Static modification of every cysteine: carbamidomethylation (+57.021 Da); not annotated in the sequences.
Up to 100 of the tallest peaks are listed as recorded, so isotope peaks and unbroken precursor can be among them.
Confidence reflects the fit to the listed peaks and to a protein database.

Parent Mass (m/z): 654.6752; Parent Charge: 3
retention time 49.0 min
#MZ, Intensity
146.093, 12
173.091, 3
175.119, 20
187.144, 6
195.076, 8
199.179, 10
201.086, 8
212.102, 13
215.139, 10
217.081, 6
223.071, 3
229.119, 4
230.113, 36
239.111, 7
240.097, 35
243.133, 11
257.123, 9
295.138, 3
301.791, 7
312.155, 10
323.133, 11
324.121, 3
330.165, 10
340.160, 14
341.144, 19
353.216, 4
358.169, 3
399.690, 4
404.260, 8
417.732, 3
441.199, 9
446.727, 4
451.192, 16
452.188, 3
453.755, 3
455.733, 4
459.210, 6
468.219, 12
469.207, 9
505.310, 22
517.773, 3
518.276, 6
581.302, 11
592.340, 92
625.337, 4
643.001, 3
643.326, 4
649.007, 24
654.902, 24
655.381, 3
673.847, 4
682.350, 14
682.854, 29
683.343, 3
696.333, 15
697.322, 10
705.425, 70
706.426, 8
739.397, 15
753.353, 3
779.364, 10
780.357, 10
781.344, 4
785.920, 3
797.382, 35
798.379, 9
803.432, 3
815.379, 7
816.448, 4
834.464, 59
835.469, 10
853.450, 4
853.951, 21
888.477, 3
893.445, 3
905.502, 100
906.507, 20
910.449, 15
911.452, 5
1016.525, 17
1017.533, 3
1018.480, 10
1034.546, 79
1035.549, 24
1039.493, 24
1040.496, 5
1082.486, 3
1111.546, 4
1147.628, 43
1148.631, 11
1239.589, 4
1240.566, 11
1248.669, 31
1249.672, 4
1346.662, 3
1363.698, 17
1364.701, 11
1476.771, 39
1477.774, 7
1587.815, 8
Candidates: {"QQTQIDTLEAELSTTKR": 0.99}
Modified residues: none
Monoisotopic mass: 1961.0065 Da
Error: -1.4 ppm
Explained intensity: 81%
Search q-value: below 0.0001
Protein match: Nucleoprotein TPR/MLP1 domain-containing protein (SMACR_00642, A0A8S8ZY40)
Residues whose order the peaks leave open: T15-K16
Assignments: int EA-CO 173.09, y1 175.12, int TL-CO 187.14, int EA 201.09, int QT-H2O 212.10, int TL 215.14, int DT 217.08, int ID 229.12, int QT 230.11, b2-H2O 239.11, b2-NH3 240.10, int LE 243.13, b2 257.12, int IDT-H2O 312.16, int IDT 330.17, b3-H2O 340.16, b3-NH3 341.14, y6 2+ 353.22, b3 358.17, y3 404.26, y7 2+ 417.73, b4-H2O 468.22, b4-NH3 469.21, y4 505.31, y9 2+ 517.77, b5-H2O 581.30, y5 592.34, precursor-NH3 3+ 649.01, y12-NH3 2+ 673.85, y12 2+ 682.35, b6-H2O 696.33, b6-NH3 697.32, y6 705.43, y6 isotope 706.43, b7-H2O 797.38, b7-H2O isotope 798.38, b7 815.38, y7-H2O 816.45, y7 834.46, y7 isotope 835.47, y15 2+ 853.45, y8-NH3 888.48, y8 905.50, y8 isotope 906.51, b8-H2O 910.45, b8-H2O isotope 911.45, y9-H2O 1016.53, y9-H2O isotope 1017.53, y9 1034.55, y9 isotope 1035.55, b9-H2O 1039.49, b9-H2O isotope 1040.50, y10 1147.63, y10 isotope 1148.63, b11-H2O 1239.59, b11-NH3 1240.57, y11 1248.67, y11 isotope 1249.67, y12-NH3 1346.66, y12 1363.70, y12 isotope 1364.70, y13 1476.77, y13 isotope 1477.77, y14-NH3 1587.82

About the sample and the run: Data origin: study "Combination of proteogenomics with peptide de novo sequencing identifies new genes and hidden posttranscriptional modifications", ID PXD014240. The sample under study is from Sordaria macrospora. Experimental condition: strain: R19027 (wild type); genotype: wild type; genome: PRJNA391581; material: mycelium; time: 7 days; medium: BMM liquid medium; method: trypsin digestion, pH 8. The peptides result from digestion with trypsin.